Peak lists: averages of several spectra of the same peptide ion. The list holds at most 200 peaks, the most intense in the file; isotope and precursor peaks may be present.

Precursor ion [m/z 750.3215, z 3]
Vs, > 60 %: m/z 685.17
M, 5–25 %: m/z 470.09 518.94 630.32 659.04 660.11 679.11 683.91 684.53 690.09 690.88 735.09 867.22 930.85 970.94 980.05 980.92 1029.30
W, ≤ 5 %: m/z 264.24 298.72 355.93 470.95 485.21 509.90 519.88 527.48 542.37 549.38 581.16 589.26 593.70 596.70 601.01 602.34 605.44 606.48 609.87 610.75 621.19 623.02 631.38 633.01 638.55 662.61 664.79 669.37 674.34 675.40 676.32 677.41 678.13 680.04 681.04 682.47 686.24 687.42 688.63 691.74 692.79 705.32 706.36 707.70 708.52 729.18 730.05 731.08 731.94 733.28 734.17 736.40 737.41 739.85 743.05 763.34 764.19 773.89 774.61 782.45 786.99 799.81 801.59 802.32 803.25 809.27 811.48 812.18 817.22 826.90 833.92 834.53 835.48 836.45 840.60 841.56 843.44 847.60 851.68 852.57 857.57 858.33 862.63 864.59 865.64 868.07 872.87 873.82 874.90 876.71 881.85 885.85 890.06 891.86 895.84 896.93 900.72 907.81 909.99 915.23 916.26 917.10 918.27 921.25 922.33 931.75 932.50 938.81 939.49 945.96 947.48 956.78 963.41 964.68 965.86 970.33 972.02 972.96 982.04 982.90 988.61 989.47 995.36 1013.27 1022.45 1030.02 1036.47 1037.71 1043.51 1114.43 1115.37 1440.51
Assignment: [+28.0313]-YVEEWVGPGS[+79.9663]PMN[+0.9840]S[+79.9663]PRVR, very strong
Modifications: dimethylation on the N-terminus, phosphorylation on S10, deamidation on N13 and phosphorylation on S14
Molecular formula: C93H143N25O34P2S
Theoretical neutral mass: 2247.9425 Da
Intensity explained: 6%
Bonds covered: 3 of 17
Source protein: tRNA (carboxymethyluridine(34)-5-O)-methyltransferase (TRM9, Q94A09)
Labelled peaks: 527.48 is y4 | 1037.71 is y8 | 708.52 is y12(2+) | 834.53 is b6 | 980.92 is y17-98(2+) | 606.48 is b11-98(2+)

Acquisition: The sample was prepared from Arabidopsis thaliana. How were the ions fragmented? By CID. Fragment masses are of low resolution, good to about 0.5 m/z.